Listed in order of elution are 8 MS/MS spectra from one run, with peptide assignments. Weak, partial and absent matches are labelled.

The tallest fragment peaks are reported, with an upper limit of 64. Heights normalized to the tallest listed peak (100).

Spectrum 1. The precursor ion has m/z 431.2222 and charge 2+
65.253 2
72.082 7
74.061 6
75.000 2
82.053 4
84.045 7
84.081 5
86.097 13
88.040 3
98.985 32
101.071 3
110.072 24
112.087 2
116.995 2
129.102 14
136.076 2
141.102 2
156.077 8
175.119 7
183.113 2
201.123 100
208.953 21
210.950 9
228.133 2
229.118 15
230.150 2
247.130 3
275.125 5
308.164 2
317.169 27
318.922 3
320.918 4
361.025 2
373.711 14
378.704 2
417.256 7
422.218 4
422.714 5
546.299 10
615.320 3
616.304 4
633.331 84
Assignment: DISENKR
Confidence: 85%
Alternatives: anything else - 15%
Measured neutral mass: 860.430 Da
Residues the ladder does not order: N5-K6
Fragment matches: a2 = 201.123, y5 = 633.331, y5^2+ = 317.169, b2 = 229.118, y6^2+ = 373.711, Imm-L/I = 86.097, y4 = 546.299, Imm-E-18 = 84.045, y1 = 175.119, y3 = 417.256, Imm-K-17 = 84.081, parent-17^2+ = 422.714, parent-18^2+ = 422.218, y5-17 = 616.304, y5-18 = 615.320, a1 = 88.040, Imm-R-17 = 112.087, y5-18^2+ = 308.164

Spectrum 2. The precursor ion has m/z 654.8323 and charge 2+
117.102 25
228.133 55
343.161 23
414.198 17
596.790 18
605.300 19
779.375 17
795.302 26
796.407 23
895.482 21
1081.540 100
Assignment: VQDAVQQHQQK
Confidence: 85%
Alternatives: anything else - 15%
Measured neutral mass: 1307.650 Da
Residues the ladder does not order: Q6-K11
Fragment matches: y9 = 1081.540, b2 = 228.133, b3 = 343.161, y6 = 796.407, y7 = 895.482, y10^2+ = 605.300, y10-17^2+ = 596.790, b4 = 414.198, y6-17 = 779.375

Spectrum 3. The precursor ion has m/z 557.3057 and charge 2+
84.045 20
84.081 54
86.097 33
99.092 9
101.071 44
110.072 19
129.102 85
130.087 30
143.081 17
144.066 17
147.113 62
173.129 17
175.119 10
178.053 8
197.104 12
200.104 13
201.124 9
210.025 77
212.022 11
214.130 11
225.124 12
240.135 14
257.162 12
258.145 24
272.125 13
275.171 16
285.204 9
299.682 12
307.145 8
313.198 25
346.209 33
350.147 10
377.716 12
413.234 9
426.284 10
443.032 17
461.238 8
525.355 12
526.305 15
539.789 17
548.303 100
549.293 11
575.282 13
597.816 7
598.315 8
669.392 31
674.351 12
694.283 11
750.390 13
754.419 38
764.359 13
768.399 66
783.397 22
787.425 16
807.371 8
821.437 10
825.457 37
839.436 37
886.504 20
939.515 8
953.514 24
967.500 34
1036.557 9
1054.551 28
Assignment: SIYFRTAQK
Confidence: 45%
Alternatives: SIYRFTAQK - 10%; anything else - 45%
The order of two neighbouring residues is in doubt.
Measured neutral mass: 1112.597 Da
Fragment matches (top candidate): parent-18^2+ = 548.303, y1-18 = 129.102, b6 = 768.399, y1 = 147.113, Imm-K-17 = 84.081, Imm-Q = 101.071, b7 = 839.436, b8 = 967.500, y3 = 346.209, Imm-L/I = 86.097, y1-17 = 130.087, y2-17 = 258.145, Imm-Q-17 = 84.045, a2 = 173.129, y2 = 275.171, b6-18 = 750.390, y2-18 = 257.162, b7-18 = 821.437, b2 = 201.124

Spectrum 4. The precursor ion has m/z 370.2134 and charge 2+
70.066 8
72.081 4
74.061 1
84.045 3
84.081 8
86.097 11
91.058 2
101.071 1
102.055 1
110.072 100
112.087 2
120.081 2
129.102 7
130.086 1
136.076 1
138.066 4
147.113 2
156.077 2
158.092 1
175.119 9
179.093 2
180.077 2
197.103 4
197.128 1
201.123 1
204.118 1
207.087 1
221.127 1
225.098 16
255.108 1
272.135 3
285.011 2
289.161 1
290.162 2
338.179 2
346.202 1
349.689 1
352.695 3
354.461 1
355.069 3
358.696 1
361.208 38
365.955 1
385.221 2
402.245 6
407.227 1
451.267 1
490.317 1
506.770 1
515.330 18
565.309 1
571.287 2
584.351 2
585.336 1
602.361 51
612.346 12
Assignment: not identified
Measured neutral mass: 738.412 Da

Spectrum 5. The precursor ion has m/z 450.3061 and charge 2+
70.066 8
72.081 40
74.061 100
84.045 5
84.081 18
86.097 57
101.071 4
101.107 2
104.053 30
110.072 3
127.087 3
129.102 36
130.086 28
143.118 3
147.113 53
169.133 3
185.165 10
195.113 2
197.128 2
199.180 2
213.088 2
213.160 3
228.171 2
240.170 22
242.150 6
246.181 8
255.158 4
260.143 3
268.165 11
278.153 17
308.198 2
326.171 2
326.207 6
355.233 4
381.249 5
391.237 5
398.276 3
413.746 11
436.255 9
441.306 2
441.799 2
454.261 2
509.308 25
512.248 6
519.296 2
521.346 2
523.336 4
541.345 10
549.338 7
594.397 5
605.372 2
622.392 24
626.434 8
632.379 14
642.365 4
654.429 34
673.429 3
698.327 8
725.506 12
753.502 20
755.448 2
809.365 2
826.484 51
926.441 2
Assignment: LARISLVK
Confidence: 45%
Alternatives: anything else - 55%
Measured neutral mass: 898.598 Da
Fragment matches: Imm-L/I = 86.097, y1 = 147.113, Imm-V = 72.081, y1-18 = 129.102, b6 = 654.429, y1-17 = 130.086, b7 = 753.502, Imm-K-17 = 84.081, a7 = 725.506, b5 = 541.345, y2 = 246.181, a6 = 626.434, b5-18 = 523.336, Imm-K = 101.107, y2-18 = 228.171

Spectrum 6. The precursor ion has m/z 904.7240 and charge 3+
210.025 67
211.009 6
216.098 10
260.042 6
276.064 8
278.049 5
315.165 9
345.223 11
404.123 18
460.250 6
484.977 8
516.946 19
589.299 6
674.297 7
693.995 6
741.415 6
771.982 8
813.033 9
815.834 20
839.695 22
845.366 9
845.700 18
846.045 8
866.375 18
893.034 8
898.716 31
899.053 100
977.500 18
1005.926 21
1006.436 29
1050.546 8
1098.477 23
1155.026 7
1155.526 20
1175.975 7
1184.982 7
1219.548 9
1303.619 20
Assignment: no confident match
Measured neutral mass: 2711.150 Da

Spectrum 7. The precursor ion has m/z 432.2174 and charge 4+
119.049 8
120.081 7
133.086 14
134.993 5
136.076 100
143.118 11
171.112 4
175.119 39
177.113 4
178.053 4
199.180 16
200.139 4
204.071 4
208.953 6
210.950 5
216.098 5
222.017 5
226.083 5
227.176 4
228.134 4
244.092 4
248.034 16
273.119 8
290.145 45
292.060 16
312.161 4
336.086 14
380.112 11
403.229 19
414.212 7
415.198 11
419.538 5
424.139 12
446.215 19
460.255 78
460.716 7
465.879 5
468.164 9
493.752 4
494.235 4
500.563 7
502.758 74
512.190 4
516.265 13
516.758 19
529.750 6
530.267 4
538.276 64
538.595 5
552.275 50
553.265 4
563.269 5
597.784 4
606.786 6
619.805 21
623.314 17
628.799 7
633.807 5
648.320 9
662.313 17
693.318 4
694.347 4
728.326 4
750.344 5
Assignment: no peptide assigned
Measured neutral mass: 1724.840 Da

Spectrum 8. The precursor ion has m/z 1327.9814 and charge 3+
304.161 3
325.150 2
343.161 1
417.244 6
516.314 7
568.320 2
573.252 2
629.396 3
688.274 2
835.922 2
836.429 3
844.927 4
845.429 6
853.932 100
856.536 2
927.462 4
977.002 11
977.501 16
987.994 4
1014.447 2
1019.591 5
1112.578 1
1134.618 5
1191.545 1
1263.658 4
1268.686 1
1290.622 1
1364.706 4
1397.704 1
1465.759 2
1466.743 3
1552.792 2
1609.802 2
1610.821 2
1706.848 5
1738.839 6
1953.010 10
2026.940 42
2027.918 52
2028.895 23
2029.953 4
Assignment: no reliable match
Measured neutral mass: 3980.922 Da

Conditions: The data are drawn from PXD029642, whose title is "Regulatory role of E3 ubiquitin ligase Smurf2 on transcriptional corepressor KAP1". The sample was sourced from Homo sapiens. Recorded for this sample: strain: HEK293T; material: cells; genotype: FLAG-KAP1 overexpression. Digest: trypsin. The instrument was Q Exactive, and the fragmentation method was HCD.